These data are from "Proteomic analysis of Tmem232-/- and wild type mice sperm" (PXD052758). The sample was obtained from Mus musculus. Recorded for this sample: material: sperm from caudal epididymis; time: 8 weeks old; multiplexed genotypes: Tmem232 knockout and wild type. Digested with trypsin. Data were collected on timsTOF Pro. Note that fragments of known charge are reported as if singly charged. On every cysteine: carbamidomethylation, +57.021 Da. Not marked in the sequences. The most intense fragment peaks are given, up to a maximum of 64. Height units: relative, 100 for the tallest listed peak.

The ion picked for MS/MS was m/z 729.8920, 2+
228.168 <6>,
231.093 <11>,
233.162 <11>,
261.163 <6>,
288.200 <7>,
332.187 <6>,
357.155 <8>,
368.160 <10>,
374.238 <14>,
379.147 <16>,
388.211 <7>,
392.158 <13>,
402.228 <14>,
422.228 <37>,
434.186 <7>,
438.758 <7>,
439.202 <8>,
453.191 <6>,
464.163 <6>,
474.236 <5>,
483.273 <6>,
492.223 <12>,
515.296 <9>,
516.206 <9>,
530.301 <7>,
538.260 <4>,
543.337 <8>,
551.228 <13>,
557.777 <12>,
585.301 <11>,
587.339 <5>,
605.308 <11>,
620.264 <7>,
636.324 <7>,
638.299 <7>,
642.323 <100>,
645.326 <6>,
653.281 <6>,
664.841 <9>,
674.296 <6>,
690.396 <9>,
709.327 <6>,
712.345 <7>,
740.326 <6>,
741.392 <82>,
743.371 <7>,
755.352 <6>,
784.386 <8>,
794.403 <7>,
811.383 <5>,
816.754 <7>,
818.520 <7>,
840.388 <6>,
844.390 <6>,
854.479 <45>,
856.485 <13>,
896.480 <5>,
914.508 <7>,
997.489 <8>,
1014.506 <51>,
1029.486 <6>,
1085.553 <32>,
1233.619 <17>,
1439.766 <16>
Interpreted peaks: 585.301 is y5, 642.323 is y6 +G, 741.392 is y7 +V, 854.479 is y8 +I, 1014.506 is y9 +C, 1085.553 is y10 +A, 374.238 is b3 +LLF, 605.308 is b5 +AC, 997.489 is y9-NH3, 664.841 is y12-NH3 2+, 856.485 is b8-H2O, 368.160 is int. GYF, 492.223 is int. LFAC
Candidates, best first:
* LLFACIVGYFAGK: 99%
Mods: only the fixed ones
Calculated monoisotopic mass: 1457.7741 Da
Organism: Mus musculus
Precursor neutral mass: 1457.769 Da